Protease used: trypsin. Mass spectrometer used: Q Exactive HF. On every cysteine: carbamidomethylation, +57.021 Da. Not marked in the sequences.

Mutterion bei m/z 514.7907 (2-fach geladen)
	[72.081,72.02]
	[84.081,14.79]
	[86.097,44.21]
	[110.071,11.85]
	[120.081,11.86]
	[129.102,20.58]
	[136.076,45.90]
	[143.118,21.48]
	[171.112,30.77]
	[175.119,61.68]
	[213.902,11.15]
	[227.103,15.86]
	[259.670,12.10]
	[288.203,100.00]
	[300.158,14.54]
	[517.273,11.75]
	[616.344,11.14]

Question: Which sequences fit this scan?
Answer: VAEIVADVGR
ID confidence: 99%
Lower-ranked matches: none

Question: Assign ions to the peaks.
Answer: Imm-V (72.081); y1 (175.119); Imm-L/I (86.097); b2 (171.112); a2 (143.118); b3 (300.158); y5 (517.273); y6 (616.344)

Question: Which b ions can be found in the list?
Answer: b2 and b3.

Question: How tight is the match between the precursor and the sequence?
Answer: Compared with the calculated m/z (514.7904), the error amounts to +0.6 ppm.

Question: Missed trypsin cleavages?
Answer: No missed cleavages.

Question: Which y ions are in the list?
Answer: y1, y5 and y6.